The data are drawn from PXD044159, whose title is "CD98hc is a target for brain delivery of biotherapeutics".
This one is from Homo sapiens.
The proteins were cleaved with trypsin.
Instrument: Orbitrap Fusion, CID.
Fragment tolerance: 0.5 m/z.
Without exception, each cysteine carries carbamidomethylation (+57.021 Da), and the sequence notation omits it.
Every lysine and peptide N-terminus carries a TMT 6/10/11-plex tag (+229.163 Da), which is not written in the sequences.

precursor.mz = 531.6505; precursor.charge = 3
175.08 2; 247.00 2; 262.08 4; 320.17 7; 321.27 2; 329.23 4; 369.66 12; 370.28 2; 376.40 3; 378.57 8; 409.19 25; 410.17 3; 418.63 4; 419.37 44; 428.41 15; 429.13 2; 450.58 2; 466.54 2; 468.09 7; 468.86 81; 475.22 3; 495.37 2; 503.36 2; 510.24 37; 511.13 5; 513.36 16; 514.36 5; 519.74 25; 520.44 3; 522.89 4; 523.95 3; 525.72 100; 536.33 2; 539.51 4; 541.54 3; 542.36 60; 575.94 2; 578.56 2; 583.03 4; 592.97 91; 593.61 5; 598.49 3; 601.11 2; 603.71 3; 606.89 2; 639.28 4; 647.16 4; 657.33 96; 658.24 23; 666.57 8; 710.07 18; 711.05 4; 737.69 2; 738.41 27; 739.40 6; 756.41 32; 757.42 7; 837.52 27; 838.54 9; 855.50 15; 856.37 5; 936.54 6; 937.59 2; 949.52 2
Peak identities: 175.08 (y(1) +R), 262.08 (y(2) +S), 409.19 (y(3) +F), 510.24 (y(4) +T), 657.33 (y(5) +F), 329.23 (y(5)^2+), 756.41 (y(6) +V), 855.50 (y(7) +V), 428.41 (y(7)^2+), 583.03 (y(10)^2+ +LPV), 738.41 (b(5)), 837.52 (b(6) +V), 419.37 (b(6)^2+), 468.86 (b(7)^2+ +V), 592.97 (b(9)^2+ +FT), 666.57 (b(10)^2+ +F), 710.07 (b(11)^2+ +S), 369.66 (y(6)-H2O^2+ or b(5)^2+), 542.36 (b(3) or b(8)^2+), 525.72 (precursor-H2O^3+), 410.17 (y(3) isotope), 511.13 (y(4) isotope), 658.24 (y(5) isotope), 757.42 (y(6) isotope), 838.54 (b(6) isotope), 856.37 (y(7) isotope)
Match: AQLPVVVFTFSR (99%)
Calculated monoisotopic mass: 1591.9289 Da
Mass error: +0.5 ppm
Bond coverage: 8 of 11
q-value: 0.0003
Source protein: Superkiller complex protein 2 (SKIC2, Q15477)
Protein positions: 565-576
Stretches of unproven order: A1-Q2, L3-V5